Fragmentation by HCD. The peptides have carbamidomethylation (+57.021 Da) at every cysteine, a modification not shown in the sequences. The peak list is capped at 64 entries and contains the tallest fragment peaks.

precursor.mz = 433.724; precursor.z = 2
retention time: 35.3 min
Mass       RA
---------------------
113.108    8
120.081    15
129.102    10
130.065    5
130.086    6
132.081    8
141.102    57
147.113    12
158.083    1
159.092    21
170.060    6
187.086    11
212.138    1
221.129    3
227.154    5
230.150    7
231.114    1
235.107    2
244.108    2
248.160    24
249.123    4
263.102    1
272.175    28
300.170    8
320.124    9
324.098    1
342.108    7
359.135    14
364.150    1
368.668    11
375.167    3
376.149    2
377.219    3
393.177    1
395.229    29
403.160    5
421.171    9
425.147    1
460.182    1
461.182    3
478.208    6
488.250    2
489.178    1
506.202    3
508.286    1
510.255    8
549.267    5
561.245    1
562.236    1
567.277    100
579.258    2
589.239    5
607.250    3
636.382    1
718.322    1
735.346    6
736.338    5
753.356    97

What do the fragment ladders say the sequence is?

The precursor, m/z 433.724 with charge state 2+, has neutral mass 865.433 Da.

y series, reading in from the C-terminus, initial value water plus a proton (19.018):
y1 147.113: +128.095 = K
y2 248.160: +101.047 = T
y3 395.229: +147.069 = F
y4 510.255: +115.026 = D
y5 567.277: +57.022 = G
y6 753.356: +186.079 = W
From the end of the y ladder to the whole peptide (MH+): 113.08 = L/I

The assignment is IWGDFTK, and calculation gives its mass as 865.433 Da. Caveat: nothing in these steps tells L from I.

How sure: 0.99
Assigned peaks: 147.113 is y1; 248.160 is y2; 395.229 is y3; 510.255 is y4; 567.277 is y5; 753.356 is y6; 300.170 is b2; 129.102 is y1-H2O; 130.086 is y1-NH3; 230.150 is y2-H2O; 377.219 is y3-H2O; 549.267 is y5-H2O; 735.346 is y6-H2O; 368.668 is y6-NH3^2; 272.175 is a2; 221.129 is FT-CO internal; 231.114 is FT-H2O internal; 235.107 is DF-CO internal; 244.108 is WG internal; 249.123 is FT internal; 263.102 is DF internal; 320.124 is GDF internal; 359.135 is WGD internal; 364.150 is DFT internal; 421.171 is GDFT internal; 506.202 is WGDF internal; 120.081 is immonium F; 159.092 is immonium W